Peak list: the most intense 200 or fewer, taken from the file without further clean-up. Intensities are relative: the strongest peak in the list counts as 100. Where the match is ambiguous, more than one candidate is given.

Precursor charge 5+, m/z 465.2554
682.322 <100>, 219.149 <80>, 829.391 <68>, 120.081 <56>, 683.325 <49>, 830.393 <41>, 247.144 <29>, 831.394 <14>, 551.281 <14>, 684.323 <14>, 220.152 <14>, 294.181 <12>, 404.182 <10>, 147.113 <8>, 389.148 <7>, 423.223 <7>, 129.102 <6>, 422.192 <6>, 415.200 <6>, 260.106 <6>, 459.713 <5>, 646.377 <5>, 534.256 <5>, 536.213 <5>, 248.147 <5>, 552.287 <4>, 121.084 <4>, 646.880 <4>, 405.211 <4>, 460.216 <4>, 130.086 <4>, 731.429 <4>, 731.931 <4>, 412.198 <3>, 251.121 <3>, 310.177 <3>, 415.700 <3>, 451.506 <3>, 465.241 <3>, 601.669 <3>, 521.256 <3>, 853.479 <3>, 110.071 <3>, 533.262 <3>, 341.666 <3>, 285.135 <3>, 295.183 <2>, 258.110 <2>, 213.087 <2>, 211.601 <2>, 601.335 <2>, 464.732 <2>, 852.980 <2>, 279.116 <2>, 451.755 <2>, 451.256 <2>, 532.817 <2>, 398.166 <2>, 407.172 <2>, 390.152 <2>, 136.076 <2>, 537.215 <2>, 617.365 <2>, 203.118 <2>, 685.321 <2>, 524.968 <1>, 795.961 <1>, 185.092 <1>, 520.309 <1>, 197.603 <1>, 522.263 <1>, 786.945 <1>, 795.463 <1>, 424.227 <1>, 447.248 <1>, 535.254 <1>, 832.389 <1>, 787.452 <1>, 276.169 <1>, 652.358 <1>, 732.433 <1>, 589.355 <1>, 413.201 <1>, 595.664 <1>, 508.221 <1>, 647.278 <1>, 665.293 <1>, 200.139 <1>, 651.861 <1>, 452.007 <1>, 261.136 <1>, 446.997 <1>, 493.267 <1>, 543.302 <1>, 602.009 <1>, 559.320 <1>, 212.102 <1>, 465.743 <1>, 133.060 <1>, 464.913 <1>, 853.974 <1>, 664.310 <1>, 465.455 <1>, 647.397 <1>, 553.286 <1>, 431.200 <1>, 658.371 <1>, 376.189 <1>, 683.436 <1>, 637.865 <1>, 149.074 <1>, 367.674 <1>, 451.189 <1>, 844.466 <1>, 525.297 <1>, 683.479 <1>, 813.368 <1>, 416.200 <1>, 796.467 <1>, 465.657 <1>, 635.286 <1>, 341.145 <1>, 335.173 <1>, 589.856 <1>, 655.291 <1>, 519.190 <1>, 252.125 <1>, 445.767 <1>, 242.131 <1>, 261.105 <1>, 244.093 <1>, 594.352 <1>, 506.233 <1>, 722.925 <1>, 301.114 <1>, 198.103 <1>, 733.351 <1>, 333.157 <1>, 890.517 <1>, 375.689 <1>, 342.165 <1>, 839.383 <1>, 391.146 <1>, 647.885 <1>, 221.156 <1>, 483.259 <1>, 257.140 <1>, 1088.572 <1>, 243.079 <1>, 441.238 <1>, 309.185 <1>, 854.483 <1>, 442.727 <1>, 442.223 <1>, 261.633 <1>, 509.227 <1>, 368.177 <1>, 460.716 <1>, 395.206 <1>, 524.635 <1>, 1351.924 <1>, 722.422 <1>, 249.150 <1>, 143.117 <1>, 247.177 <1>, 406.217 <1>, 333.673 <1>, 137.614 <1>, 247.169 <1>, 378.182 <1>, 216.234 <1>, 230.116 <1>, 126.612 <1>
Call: HFHVPDQGINIYRKPPIYK
Estimated confidence: 0.99
Modified residues: none
Monoisotopic mass: 2321.2433 Da
Intensity explained: 23%
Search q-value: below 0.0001
Interpreted peaks:
120.081	imm. F
404.182	b3-H2O
147.113	y1
129.102	y1-H2O
422.192	b3
459.713	b8++
646.377	y10++
121.084	imm. F 13C
646.880	y10++ 13C
460.216	b8++ 13C
130.086	y1-NH3
731.429	y12++
731.931	y12++ 13C
310.177	y2
601.669	y15+++ 13C
521.256	b4
853.479	y14++ 13C
110.071	imm. H
285.135	b2
211.601	b3++
601.335	y15+++
852.980	y14++
532.817	y8++
398.166	int PDQG
136.076	imm. Y
617.365	y5
795.961	y13++ 13C
520.309	y4
522.263	b4 13C
786.945	y13-NH3++
795.463	y13++
787.452	y13-NH3++ 13C
732.433	y12++ 13C2
589.355	y9++
261.136	b4++
493.267	a4
602.009	y15+++ 13C2
212.102	b3++ 13C
853.974	y14++ 13C2
431.200	b7++
637.865	y10-NH3++
844.466	y14-NH3++
796.467	y13++ 13C2
341.145	int PDQ
589.856	y9++ 13C
722.925	y12-NH3++
301.114	int DQG
733.351	b6
257.140	a2
1088.572	b18++
309.185	y5++
460.716	b8++ 13C2

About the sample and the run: The study covers Homo sapiens and Mus musculus. Sample details: strain: C57BL/6; material: cerebellum; genotype: wild type; extract: whole tissue lysate (8 M urea); method: Orbitrap Exploris 480. Digestion protease: trypsin. Note that fragmentation was by HCD.